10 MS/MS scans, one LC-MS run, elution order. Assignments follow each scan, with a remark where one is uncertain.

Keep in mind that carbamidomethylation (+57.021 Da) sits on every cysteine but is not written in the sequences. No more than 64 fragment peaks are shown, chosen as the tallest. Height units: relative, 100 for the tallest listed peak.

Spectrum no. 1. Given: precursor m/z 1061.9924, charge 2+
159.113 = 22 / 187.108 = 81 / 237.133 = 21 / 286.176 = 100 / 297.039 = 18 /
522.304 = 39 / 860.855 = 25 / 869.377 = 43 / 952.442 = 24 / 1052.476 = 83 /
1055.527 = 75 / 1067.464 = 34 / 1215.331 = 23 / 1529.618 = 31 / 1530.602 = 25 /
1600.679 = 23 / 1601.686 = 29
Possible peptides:
  SVVVHADEDDLGRGGHEDSK at M+1 (fairly high)
Bonds covered: 6 of 19
Taxon: Nematostella vectensis
Peaks accounted for: 159.113 is a2, 187.108 is b2, 237.133 is internal VH, 286.176 is b3, 522.304 is b5, 860.855 is y16-NH3^2+, 869.377 is y16^2+, 952.442 is b9, 1055.527 is y10, 1067.464 is b10, 1600.679 is y15, 1601.686 is y15 iso1

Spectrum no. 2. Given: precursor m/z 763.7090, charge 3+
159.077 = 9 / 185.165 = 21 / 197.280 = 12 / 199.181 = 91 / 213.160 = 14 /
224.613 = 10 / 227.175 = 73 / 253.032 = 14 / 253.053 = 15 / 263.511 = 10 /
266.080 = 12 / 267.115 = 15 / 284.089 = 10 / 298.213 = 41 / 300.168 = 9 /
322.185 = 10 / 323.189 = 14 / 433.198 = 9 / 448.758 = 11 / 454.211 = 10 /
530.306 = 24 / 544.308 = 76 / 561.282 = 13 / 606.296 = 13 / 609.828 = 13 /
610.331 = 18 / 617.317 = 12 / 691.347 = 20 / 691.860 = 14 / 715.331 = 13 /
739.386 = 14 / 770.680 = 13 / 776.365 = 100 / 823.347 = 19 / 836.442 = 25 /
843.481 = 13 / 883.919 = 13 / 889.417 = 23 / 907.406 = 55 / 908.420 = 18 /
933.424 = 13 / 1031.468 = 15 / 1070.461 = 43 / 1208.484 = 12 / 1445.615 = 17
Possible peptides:
  LLALGHHTPFMYMGGTHNYK at M+1 (fairly high)
Bonds covered: 8 of 19
Taxon: Nematostella vectensis
Peaks accounted for: 159.077 is internal GT, 199.181 is a2, 227.175 is b2, 298.213 is b3, 454.211 is y8^2+, 544.308 is b10^2+, 561.282 is y4, 609.828 is b11^2+, 610.331 is b11^2+ iso1, 691.347 is b12^2+, 776.365 is y7, 843.481 is b8, 907.406 is y8, 1031.468 is y18^2+, 1070.461 is y9, 1445.615 is y12

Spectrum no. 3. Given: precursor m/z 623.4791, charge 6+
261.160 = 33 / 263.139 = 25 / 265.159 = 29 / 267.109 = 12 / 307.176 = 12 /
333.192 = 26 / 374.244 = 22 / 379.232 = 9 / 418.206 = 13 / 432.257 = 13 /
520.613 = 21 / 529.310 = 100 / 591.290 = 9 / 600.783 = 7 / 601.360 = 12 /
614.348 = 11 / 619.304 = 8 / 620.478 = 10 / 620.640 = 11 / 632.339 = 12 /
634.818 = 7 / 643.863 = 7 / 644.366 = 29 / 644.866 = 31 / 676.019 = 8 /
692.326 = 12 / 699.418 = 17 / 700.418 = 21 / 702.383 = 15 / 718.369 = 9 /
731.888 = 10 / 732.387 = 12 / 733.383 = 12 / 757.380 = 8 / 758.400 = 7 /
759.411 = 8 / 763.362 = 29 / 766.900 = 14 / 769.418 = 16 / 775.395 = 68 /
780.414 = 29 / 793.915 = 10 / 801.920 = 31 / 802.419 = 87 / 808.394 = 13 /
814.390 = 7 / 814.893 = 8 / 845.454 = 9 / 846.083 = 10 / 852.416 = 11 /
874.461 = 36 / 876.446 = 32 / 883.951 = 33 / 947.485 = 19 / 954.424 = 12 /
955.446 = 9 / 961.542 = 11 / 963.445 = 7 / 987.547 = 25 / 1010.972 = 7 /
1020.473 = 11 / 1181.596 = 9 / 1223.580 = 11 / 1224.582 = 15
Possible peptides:
  EHYKEGDEIVICHVSELHPPALPHALATEEWK at M+1 (fairly high)
Bonds covered: 13 of 31
Taxon: Nematostella vectensis
Peaks accounted for: 267.109 is b2, 333.192 is y2, 379.232 is internal PPAL, 520.613 is y14^3+, 600.783 is b10^2+, 620.478 is precursor-NH3^6+, 620.640 is precursor-NH3^6+ iso1, 676.019 is y18^3+, 692.326 is y5, 731.888 is y13^2+, 732.387 is y13^2+ iso1, 763.362 is y6, 780.414 is y14^2+, 814.390 is b21^3+, 876.446 is y7, 947.485 is y8, 963.445 is b16^2+, 1010.972 is b17-H2O^2+, 1181.596 is y10

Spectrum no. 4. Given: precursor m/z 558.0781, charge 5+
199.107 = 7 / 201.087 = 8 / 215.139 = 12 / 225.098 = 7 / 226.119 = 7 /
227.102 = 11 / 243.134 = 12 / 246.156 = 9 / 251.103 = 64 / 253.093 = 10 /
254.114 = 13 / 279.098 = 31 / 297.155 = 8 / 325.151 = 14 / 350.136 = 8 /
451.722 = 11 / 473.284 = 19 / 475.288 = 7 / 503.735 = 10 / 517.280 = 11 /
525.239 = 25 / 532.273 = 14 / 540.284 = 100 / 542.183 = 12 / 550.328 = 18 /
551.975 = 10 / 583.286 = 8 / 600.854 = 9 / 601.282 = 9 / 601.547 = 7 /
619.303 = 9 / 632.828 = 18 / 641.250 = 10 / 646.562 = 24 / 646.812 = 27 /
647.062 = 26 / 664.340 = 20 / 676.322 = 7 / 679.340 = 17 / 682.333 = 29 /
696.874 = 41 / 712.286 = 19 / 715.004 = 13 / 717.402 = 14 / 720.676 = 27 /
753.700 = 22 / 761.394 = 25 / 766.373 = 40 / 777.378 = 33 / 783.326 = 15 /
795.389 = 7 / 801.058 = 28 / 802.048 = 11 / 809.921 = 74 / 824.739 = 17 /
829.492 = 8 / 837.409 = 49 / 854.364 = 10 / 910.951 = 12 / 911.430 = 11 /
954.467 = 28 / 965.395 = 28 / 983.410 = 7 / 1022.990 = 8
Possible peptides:
  ALEAAAVDHSSDPEKFREDLMNIAR at M+1 (high)
Bonds covered: 15 of 24
Peaks accounted for: 199.107 is internal PE-CO, 201.087 is internal EA, 215.139 is internal LE-CO, 225.098 is internal HS, 227.102 is internal PE, 243.134 is internal LE, 246.156 is y2, 253.093 is internal DH, 473.284 is y4, 540.284 is y13^3+, 632.828 is y10^2+, 682.333 is y17^3+, 696.874 is y11^2+, 717.402 is y6, 720.676 is y18^3+, 753.700 is y19^3+, 761.394 is y12^2+, 777.378 is y20^3+, 801.058 is y21^3+, 809.921 is y13^2+, 824.739 is y22^3+, 910.951 is y15^2+, 954.467 is y16^2+, 1022.990 is y17^2+

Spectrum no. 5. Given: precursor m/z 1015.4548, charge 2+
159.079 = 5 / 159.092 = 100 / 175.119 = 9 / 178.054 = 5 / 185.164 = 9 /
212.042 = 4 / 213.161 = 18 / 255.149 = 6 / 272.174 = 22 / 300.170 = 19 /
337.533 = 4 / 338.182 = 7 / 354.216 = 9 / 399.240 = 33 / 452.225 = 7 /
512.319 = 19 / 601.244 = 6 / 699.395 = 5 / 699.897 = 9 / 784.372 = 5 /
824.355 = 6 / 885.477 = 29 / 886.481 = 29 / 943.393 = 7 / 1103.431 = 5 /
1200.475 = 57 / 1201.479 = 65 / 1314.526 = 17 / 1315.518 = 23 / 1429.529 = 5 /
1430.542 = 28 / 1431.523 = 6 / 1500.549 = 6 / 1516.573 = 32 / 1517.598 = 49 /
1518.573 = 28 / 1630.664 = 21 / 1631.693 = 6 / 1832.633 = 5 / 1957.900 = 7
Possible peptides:
  VLWLSDNPCCTTENYR at M+2 (high)
Bonds covered: 11 of 15
Taxon: Nematostella vectensis
Peaks accounted for: 159.092 is immonium W, 175.119 is y1, 185.164 is a2, 213.161 is b2, 272.174 is internal LW-CO, 300.170 is internal LW, 338.182 is y2, 399.240 is b3, 452.225 is y3, 512.319 is b4, 943.393 is y7, 1103.431 is y8, 1200.475 is y9, 1201.479 is y9 iso1, 1314.526 is y10, 1429.529 is y11, 1430.542 is y11 iso1, 1516.573 is y12

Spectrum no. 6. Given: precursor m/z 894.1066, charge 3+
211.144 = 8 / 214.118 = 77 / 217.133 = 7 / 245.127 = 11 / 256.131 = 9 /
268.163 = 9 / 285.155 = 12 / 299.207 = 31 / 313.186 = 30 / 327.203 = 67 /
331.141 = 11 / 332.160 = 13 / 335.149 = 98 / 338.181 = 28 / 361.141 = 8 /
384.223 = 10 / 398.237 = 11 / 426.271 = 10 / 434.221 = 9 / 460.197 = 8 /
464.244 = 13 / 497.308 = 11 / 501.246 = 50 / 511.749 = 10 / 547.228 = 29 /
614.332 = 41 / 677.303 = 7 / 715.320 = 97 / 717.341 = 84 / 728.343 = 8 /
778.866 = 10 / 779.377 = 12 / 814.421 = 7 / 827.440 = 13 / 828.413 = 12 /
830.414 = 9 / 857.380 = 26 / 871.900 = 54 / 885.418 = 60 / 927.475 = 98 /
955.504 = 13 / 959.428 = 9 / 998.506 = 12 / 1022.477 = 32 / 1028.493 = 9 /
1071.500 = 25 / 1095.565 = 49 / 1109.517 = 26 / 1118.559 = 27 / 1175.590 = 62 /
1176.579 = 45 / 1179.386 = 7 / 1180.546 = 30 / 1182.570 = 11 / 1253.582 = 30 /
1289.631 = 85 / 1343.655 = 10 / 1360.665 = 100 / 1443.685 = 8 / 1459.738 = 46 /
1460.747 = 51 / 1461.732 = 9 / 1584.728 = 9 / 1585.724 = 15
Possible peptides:
  GEFESAVHPVEAPFSPAPLPADTADK at M+1 (fairly high)
Bonds covered: 8 of 25
Peaks accounted for: 434.221 is y4, 464.244 is y9^2+, 717.341 is y7, 830.414 is y8, 857.380 is b8, 927.475 is y9, 998.506 is y10, 1095.565 is y11, 1253.582 is b12, 1584.728 is b15, 1585.724 is b15 iso1

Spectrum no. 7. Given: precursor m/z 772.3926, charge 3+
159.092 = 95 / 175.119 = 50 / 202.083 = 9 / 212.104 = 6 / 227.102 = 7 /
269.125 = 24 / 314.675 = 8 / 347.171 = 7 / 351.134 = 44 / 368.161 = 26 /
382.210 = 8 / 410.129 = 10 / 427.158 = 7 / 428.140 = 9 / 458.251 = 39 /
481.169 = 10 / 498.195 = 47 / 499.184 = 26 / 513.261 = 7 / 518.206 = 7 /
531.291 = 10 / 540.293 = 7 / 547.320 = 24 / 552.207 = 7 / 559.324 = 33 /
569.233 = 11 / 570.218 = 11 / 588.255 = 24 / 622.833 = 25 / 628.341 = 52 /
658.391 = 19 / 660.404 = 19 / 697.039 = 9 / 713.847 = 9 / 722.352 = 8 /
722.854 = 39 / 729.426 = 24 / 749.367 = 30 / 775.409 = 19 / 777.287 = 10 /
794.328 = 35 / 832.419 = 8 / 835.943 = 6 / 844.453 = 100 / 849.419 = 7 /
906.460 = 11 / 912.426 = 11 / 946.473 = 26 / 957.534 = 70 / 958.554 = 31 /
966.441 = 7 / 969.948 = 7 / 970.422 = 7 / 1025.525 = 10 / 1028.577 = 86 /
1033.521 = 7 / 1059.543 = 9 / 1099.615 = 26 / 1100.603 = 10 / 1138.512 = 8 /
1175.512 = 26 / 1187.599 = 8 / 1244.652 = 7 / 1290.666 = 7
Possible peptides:
  THGFINAGNLTQLNCTLPWR at M+2 (fairly high)
Bonds covered: 8 of 19
Taxon: Nematostella vectensis
Peaks accounted for: 159.092 is immonium W, 175.119 is y1, 458.251 is y3, 513.261 is b10^2+, 832.419 is y6, 912.426 is b9, 946.473 is y7, 1025.525 is b10, 1059.543 is y8, 1187.599 is y9

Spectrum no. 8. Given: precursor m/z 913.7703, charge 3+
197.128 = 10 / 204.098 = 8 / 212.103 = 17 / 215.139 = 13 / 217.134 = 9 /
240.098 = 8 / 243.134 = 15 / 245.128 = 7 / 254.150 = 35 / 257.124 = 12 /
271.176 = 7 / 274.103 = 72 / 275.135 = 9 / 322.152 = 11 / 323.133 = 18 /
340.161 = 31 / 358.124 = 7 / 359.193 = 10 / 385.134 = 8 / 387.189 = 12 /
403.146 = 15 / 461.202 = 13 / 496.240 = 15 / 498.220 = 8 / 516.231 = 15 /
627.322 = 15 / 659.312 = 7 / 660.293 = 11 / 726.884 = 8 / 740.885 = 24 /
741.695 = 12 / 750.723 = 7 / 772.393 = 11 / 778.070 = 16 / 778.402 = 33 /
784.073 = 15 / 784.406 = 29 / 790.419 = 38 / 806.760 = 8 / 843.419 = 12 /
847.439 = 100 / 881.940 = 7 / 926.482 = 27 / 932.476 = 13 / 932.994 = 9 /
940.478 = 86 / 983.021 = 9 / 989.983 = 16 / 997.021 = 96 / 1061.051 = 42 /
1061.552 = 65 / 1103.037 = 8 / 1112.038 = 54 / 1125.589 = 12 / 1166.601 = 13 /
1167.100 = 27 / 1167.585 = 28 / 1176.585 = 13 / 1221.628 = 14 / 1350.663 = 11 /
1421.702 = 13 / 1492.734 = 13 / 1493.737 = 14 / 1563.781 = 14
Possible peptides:
  SGEIEPFTDAQAAAEGAHLALYSFDK at M+1 (high)
Bonds covered: 14 of 25
Taxon: Nematostella vectensis
Peaks accounted for: 274.103 is b3, 359.193 is a4, 387.189 is b4, 461.202 is internal PFTD, 496.240 is y4, 498.220 is b5-H2O, 516.231 is b5, 659.312 is y5, 772.393 is y6, 843.419 is y7, 881.940 is y17^2+, 989.983 is y19^2+, 1103.037 is y21-H2O^2+, 1112.038 is y21^2+, 1221.628 is y11, 1350.663 is y12, 1421.702 is y13, 1492.734 is y14, 1493.737 is y14 iso1, 1563.781 is y15

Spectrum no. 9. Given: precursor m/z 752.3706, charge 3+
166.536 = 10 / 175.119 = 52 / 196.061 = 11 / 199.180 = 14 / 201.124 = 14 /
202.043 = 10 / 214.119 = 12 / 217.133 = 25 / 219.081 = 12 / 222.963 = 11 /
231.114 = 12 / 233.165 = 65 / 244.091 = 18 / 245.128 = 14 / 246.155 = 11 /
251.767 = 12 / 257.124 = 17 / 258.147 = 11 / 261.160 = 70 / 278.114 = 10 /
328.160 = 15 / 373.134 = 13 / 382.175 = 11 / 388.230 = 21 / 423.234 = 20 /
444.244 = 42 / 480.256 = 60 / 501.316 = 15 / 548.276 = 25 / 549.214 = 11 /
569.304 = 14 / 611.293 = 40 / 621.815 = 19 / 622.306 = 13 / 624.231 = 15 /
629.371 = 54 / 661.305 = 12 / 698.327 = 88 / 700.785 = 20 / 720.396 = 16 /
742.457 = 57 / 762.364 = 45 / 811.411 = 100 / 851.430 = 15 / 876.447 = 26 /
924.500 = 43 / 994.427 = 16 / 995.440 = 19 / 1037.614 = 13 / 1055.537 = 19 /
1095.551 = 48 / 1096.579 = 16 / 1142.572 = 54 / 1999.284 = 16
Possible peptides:
  GAQAAAVNEEAVSMIISMGFTR at M+2 (medium)
  GAQAAAVN[+0.9840]EEAVSMIISMGFTR at M+1 (very low)
The extra dalton could be deamidation or an isotope peak.
Taxon: Nematostella vectensis
Peaks accounted for for the first candidate: 175.119 is y1, 214.119 is internal AAA, 257.124 is b3, 258.147 is internal AVS, 328.160 is b4, 373.134 is internal NEE, 382.175 is b5-NH3, 423.234 is y3, 480.256 is y4, 569.304 is b7, 611.293 is y5, 698.327 is y6, 811.411 is y7, 924.500 is y8, 995.440 is b11-NH3, 1055.537 is y9, 1142.572 is y10

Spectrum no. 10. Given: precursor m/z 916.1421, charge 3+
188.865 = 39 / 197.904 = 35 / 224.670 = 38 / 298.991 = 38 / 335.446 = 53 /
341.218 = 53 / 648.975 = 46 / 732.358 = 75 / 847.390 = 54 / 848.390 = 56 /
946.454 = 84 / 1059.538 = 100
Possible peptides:
  LINYPANMQSVVQQVLVDNWAWR at M+2 (low)
Peaks accounted for: 341.218 is b3, 732.358 is y5, 847.390 is y6, 848.390 is y6 iso1, 946.454 is y7, 1059.538 is y8

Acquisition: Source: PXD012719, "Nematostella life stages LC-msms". The biological source of the sample is Nematostella vectensis. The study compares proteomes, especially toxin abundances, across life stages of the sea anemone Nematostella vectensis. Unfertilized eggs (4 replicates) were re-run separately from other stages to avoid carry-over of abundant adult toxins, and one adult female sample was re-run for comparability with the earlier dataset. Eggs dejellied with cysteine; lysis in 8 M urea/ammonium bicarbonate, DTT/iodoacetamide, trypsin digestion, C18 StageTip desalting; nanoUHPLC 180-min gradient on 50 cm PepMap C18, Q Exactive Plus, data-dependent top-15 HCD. Peptides were generated by digestion with trypsin. Spectra were acquired by HCD fragmentation.